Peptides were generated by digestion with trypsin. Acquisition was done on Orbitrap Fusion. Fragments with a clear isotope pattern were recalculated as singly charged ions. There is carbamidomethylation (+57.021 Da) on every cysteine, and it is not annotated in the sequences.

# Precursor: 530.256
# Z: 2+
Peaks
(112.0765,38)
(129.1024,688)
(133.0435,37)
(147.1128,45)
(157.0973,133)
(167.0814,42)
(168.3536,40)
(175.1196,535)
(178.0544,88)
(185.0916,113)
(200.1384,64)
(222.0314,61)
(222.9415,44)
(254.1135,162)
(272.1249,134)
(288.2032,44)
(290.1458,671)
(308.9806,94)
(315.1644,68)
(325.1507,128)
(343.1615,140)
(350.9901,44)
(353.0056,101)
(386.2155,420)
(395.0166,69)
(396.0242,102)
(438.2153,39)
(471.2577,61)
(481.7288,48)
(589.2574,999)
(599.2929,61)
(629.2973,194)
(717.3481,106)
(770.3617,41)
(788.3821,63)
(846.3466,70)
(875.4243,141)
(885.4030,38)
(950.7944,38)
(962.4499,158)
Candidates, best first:
1. PSSAKPSDDR | 0.99
Modifications: none
Intensity explained: 63%
Bond coverage: 7 of 9
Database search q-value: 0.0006
Termini: one end was not made by the enzyme
Labelled peaks: 589.26 [y5]; 290.15 [y2]; 175.12 [y1]; 254.11 [b3-H2O]; 962.45 [y9]; 875.42 [y8]; 343.16 [b4]; 272.12 [b3]; 157.10 [a2]; 325.15 [b4-H2O]; 185.09 [b2]; 717.35 [y6]; 315.16 [a4]; 200.14 [int AK]; 788.38 [y7]; 471.26 [b5]; 481.73 [y9 2+]; 167.08 [b2-H2O]; 770.36 [b8]; 438.22 [y8 2+]; 885.40 [b9]